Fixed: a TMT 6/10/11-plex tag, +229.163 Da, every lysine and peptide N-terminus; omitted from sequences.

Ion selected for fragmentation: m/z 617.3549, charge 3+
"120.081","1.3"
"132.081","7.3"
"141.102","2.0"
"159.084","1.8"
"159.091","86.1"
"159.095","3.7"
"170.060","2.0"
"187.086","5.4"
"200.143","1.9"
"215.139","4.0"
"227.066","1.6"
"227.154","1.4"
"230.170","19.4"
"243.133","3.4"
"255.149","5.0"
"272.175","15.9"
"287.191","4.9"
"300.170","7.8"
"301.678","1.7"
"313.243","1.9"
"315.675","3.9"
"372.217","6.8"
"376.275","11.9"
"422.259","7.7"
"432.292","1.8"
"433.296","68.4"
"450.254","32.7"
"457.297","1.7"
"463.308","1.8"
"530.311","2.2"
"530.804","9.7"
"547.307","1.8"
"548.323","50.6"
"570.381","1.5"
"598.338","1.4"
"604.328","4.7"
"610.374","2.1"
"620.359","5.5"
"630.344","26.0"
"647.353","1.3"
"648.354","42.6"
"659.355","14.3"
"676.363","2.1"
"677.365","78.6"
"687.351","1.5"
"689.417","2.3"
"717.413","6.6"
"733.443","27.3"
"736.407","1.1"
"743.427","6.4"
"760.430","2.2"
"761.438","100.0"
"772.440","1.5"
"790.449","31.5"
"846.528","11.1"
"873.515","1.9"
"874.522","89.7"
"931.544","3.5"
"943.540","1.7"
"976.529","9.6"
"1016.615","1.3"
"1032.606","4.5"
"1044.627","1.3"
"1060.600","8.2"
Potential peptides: {"GYPTLLWIEDGK": "confident, 99%"}
Mods: only the fixed ones; Monoisotopic mass: 1849.0391 Da; Precursor mass error: +2.0 ppm; Share of listed intensity explained: 89%; Stretches of unproven order: none
Peak assignments:
  761.44 b5
  874.52 b6
  159.09 imm. W
  677.37 y4
  433.30 y2
  548.32 y3
  648.35 b4
  450.25 b2
  790.45 y5
  733.44 a5
  630.34 b4-H2O
  230.17 intact tag
  272.18 int LW-CO
  659.36 y4-H2O
  376.28 y1
  846.53 a6
  976.53 y6
  1060.60 b7
  300.17 int LW
  422.26 a2
  743.43 b5-H2O
  620.36 a4
  287.19 b1
  1032.61 a7
  215.14 int TL
  243.13 int IE
  530.31 y3-H2O
  547.31 b3
  772.44 y5-H2O

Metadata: The sample material stems from Drosophila melanogaster. Sample details: run type: fraction series; strain: w1118; material: thorax (skeletal muscle), male; mixed conditions: age 1 week and 8 weeks; fraction: 2. Proteins were subjected to digestion with trypsin. MS/MS on Orbitrap Fusion, fragmentation by HCD.